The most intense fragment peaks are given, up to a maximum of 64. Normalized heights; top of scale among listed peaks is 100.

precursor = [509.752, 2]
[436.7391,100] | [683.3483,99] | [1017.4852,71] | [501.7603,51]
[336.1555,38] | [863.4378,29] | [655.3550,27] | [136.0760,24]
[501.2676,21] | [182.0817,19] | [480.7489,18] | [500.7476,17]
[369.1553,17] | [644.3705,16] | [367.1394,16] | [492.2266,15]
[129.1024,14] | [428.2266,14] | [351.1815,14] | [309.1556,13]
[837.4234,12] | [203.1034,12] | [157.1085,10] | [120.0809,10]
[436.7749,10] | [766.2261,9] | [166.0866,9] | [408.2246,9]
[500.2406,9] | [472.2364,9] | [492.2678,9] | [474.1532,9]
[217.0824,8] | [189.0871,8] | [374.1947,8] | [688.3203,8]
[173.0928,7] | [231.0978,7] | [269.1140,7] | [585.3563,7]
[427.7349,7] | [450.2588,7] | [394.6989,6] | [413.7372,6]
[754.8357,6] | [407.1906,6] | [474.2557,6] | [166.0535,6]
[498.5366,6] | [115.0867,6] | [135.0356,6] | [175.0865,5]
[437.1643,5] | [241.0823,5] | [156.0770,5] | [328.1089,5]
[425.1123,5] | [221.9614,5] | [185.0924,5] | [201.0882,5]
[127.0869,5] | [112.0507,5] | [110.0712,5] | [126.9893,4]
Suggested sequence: AEARSPAPGY (confidence 99%)
Mods: none | Elemental formula: C44H67N13O15 | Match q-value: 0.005 | From protein: Zinc finger protein 668 (ZNF668, Q96K58) | Position in protein: 6-15 | Measured neutral mass: 1017.489 Da | Order taken from the database: A1-E2, S5-P6, P8-G9
Annotation: 136.0760 imm. Y; 173.0928 a2; 182.0817 y1; 201.0882 b2; 336.1555 y3; 374.1947 y7²⁺; 407.1906 y4; 428.2266 b4; 500.7476 p-H2O²⁺; 655.3550 a7; 683.3483 b7; 837.4234 b9

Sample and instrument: The sample is from Homo sapiens. Experimental condition: material: primary tumor tissue (sigmoid colon); clinical group: colon adenocarcinoma; extract: HLA class I peptides (W6/32 immunoprecipitation). No protease digestion was performed before the peptides were measured. MS/MS acquired on Orbitrap Ascend.